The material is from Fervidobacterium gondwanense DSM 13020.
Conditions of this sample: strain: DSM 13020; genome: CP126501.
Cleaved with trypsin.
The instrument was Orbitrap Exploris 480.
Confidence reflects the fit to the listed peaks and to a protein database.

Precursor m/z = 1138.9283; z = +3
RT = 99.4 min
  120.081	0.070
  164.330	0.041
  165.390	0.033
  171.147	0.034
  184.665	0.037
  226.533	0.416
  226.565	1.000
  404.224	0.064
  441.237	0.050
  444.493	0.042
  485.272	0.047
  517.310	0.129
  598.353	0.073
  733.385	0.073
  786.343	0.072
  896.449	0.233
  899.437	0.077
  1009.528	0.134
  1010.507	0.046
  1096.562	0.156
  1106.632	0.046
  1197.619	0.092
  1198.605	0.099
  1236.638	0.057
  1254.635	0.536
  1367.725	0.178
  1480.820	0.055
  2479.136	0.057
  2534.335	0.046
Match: LKNELPTLESEEISFGFLIGTSLYTDIATGR [0.90]
Formula: C154H244N36O51
Theoretical neutral mass: 3413.7606 Da
Precursor error: +0.7 ppm
Share of listed intensity explained: 49%
From protein: FecR family protein (SAMN02745226_00216, A0A1M7RVH0)
Residues: 600-630
Taxon: Fervidobacterium gondwanense
Peak assignments:
  404.224 y4
  517.310 y5
  733.385 y7
  896.449 y8
  1009.528 y9
  1096.562 y10
  1197.619 y11
  1367.725 y13
  1480.820 y14
  485.272 b4
  598.353 b5
  1254.635 b11
  1236.638 b11-H2O
  441.237 internal ELPT
  120.081 immonium F